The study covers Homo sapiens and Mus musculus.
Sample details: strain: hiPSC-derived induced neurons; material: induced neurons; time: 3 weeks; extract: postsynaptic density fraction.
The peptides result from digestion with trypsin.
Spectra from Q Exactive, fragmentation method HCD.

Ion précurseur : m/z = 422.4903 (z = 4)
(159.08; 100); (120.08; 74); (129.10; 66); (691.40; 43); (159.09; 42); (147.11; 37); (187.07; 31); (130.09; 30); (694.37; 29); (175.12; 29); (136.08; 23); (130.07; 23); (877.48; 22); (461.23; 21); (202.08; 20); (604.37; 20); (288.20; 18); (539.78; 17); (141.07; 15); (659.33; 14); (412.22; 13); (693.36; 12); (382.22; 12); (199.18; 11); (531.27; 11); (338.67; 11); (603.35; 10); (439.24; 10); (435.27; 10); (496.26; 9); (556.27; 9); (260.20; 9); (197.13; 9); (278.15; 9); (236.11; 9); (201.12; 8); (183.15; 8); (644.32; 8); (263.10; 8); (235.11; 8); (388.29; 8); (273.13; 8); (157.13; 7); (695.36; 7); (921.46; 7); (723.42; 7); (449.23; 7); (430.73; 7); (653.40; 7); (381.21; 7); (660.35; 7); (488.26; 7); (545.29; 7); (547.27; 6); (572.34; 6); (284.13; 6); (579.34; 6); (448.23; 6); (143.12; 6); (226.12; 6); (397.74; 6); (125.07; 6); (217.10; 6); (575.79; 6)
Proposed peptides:
1. LKKPADIPNRFEMK (prob. 90%)
Formula: C76H127N21O20S; Calculated monoisotopic mass: 1685.9287 Da; Mass error: +2.0 ppm; Backbone bonds with an ion: 5 of 13; Order taken from the database: L1-K3, P4-D6, P8-E12
Ion assignments: 147.11 y1; 278.15 y2; 921.46 y7; 461.23 y7^2; 659.33 y11^2; 653.40 b6; 129.10 y1-18; 130.09 y1-17; 120.08 imm F
Probable co-eluting peptide: DASNWSTDKLK (3+), giving 187.07 b2; 260.20 y2; 388.29 y3; 604.37 y5; 691.40 y6; 877.48 y7